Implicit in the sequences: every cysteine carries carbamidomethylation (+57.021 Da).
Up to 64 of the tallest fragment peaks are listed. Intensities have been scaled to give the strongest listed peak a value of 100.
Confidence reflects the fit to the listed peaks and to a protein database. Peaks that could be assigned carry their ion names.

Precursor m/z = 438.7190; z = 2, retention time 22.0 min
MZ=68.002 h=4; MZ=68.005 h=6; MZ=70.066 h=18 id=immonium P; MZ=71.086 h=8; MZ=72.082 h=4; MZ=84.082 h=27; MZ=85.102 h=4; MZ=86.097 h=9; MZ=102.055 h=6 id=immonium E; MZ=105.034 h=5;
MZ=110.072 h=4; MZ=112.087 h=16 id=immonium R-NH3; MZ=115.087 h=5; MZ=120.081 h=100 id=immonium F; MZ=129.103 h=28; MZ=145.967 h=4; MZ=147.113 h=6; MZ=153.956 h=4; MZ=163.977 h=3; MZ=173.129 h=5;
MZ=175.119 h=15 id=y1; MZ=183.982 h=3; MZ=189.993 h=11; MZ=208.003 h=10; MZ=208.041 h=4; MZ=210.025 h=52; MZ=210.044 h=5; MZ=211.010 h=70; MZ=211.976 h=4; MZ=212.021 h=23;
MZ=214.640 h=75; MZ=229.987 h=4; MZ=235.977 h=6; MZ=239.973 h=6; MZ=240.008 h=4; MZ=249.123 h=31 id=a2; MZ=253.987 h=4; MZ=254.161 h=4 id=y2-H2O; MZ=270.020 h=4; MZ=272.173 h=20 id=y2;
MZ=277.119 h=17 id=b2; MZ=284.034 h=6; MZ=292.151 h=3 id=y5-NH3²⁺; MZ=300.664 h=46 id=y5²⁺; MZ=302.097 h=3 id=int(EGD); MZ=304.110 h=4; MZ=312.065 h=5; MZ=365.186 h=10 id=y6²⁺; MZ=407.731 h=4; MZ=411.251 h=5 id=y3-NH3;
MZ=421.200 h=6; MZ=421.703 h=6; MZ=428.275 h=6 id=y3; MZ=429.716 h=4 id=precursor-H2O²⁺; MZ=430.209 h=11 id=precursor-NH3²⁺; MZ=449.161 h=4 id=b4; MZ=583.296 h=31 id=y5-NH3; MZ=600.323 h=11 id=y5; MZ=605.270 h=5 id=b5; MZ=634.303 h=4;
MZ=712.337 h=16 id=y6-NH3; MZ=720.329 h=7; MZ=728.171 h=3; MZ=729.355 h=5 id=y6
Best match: FEGDRPR
Match confidence: 98%
Calculated mass: 875.4250 Da | Error: -1.7 ppm | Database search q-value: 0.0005 | Order not fixed by the main ion series: G3-D4

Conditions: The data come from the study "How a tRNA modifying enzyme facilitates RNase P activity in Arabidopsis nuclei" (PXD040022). The sample was obtained from Nicotiana benthamiana. The study examines protein partners of Arabidopsis nuclear RNase P and RNase Z, focusing on the tRNA methyltransferase TRM1A. Tagged Arabidopsis TRM1A (CFP-HA) was transiently expressed in Nicotiana benthamiana leaves, alone or together with FLAG-tagged nuclear RNase Z (TRZ3), and co-purifying proteins were identified by immunoprecipitation and mass spectrometry in triplicate. Conditions of this sample: material: leaves; extract: immunoprecipitation. The peptides come from proteins digested with trypsin. Analysis was carried out on Q Exactive.